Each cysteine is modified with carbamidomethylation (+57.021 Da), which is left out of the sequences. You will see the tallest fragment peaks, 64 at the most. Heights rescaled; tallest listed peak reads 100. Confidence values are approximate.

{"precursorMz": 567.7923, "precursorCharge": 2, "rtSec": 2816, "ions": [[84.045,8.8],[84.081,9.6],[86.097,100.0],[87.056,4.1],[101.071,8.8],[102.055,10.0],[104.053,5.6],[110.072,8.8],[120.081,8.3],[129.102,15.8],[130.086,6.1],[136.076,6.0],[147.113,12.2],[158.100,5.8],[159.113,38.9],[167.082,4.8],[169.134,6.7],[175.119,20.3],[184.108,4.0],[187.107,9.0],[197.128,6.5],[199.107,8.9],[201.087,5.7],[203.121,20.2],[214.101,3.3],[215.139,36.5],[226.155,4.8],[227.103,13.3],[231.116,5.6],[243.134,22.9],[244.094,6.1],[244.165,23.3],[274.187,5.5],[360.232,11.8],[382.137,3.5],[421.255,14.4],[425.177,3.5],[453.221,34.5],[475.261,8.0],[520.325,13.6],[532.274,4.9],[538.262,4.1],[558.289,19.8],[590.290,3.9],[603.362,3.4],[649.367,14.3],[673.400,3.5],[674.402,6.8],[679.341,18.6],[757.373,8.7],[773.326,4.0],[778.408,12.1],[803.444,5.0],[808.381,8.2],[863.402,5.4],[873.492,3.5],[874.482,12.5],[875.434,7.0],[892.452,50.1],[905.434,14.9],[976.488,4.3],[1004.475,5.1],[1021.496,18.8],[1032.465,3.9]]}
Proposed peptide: IENEEVFVR
Posterior probability: 0.99
Runners-up: n/a
Chemical formula: C50H79N13O17
Monoisotopic mass: 1133.5717 Da
Precursor mass error: -1.4 ppm
Share of listed intensity explained: 45%
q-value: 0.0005
Residues the ladder does not order: none
Peak assignments:
y1: 175.119
y2: 274.187
y3: 421.255
y4: 520.325
y5: 649.367
y6: 778.408
y7: 892.452
y8: 1021.496
b2: 243.134
y7-NH3: 875.434
y8-NH3: 1004.475
a2: 215.139
int. EN: 244.094
imm. E-H2O: 84.045
imm. L/I: 86.097
imm. N: 87.056
imm. E: 102.055
imm. F: 120.081
Another precursor seems to contribute: SVTADHLICLDDGKR (3+, m/z 567.29): b2 187.107, y4 475.261, y5 590.290, y7 863.402, y8 976.488

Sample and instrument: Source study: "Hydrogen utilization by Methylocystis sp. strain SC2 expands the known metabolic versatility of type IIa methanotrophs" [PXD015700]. Organism(s): Methylocystis hydrogenophila. Sample conditions: strain: SC2; material: cells. The digestion used trypsin. The measurements were made on Q Exactive.